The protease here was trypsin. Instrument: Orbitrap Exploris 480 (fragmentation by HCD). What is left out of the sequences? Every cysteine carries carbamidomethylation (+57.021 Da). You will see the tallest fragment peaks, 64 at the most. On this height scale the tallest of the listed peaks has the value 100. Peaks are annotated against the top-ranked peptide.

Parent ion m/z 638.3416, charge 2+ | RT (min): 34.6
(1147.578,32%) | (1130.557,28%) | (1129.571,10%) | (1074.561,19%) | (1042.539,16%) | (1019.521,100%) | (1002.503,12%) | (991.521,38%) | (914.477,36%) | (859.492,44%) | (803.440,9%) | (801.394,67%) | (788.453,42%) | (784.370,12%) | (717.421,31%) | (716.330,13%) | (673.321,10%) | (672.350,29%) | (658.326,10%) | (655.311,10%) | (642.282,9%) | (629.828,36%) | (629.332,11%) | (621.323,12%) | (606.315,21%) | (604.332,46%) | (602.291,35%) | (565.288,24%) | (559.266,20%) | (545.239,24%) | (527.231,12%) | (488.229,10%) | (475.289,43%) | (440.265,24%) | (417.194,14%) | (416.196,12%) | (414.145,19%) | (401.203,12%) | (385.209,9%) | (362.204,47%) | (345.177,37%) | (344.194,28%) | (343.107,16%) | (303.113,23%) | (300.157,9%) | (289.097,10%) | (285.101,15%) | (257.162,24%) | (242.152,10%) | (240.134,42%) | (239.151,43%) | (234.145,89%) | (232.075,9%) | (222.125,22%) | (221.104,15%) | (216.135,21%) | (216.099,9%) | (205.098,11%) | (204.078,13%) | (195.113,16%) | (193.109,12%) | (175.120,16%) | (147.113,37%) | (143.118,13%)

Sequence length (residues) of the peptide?
Residues: 11.

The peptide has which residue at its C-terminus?
K (lysine).

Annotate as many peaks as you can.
{"1019.521": "y9", "234.145": "y2", "801.394": "b7", "362.204": "y3", "604.332": "y5", "859.492": "y8", "239.151": "b2-H2O", "475.289": "y4", "240.134": "b2-NH3", "788.453": "y7", "147.113": "y1", "345.177": "y3-NH3", "629.828": "precursor-NH3++", "914.477": "b8", "1147.578": "y10", "717.421": "y6", "672.350": "b6", "1130.557": "y10-NH3", "344.194": "y3-H2O", "257.162": "b2", "565.288": "b10++", "303.113": "internal CAA", "216.135": "y2-H2O", "559.266": "b5", "1042.539": "b9", "417.194": "b3", "416.196": "internal CAAI", "784.370": "b7-NH3", "401.203": "b7++", "1002.503": "y9-NH3", "629.332": "precursor-H2O++", "289.097": "internal QC", "1129.571": "b10", "242.152": "internal IQ", "488.229": "b4", "385.209": "internal AAIE", "216.099": "internal QS", "232.075": "internal CA"}

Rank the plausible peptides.
1. KQCAAIEIQSK - 99%

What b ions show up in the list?
b2, b3, b4, b5, b6, b7, b8, b9 and b10.

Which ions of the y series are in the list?
y1, y2, y3, y4, y5, y6, y7, y8, y9 and y10.

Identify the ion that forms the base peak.
The peak at m/z 1019.521 is assigned to y9, which represents the last 9 residues (CAAIEIQSK), charge 1+.

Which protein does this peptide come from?
Apolipophorins (A0A8R2AHC4), residues 2062 to 2072 (not unique: other genes encoding it, 2).